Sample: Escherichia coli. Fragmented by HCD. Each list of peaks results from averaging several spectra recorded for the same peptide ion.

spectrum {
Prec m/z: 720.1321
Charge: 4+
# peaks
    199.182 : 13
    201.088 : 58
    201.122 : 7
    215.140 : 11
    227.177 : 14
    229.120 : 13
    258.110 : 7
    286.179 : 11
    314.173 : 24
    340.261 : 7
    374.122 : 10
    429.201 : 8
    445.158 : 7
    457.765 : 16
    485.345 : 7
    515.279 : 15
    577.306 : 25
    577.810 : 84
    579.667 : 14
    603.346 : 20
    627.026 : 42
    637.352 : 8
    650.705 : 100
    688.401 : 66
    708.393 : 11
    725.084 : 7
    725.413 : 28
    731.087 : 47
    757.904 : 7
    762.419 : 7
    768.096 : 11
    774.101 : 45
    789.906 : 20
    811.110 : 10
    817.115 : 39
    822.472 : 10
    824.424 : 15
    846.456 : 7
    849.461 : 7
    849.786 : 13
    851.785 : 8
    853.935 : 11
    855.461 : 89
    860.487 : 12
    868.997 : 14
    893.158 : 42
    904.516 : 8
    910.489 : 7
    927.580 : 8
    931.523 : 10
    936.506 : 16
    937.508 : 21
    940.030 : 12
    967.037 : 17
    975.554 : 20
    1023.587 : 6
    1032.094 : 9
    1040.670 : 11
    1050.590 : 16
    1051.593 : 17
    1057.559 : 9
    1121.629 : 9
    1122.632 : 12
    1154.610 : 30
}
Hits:
  AEIDEEQLAAAPVIIREDREAQLAAR, probability 0.98
Modifications: none
Chemical formula: C122H205N37O43
Theoretical neutral mass: 2876.4992 Da
Matched intensity: 62%
Peak labels: 199.182 = int(II-CO); 201.088 = b2; 201.122 = int(ID-CO); 227.177 = int(II); 229.120 = int(ID); 258.110 = int(EQ); 286.179 = a3; 314.173 = b3; 374.122 = int(DEE); 429.201 = b4; 457.765 = y8^2; 515.279 = y9^2; 579.667 = y15^3; 603.346 = y16^3; 627.026 = y17^3; 650.705 = y18^3; 688.401 = y19^3; 731.087 = y20^3; 762.419 = y13-NH3^2; 774.101 = y21^3; 817.115 = y22^3; 855.461 = y23^3; 868.997 = y15^2; 893.158 = y24^3; 904.516 = y16^2; 931.523 = y17-NH3^2; 940.030 = y17^2; 967.037 = y18-NH3^2; 975.554 = y18^2; 1023.587 = y19-NH3^2; 1032.094 = y19^2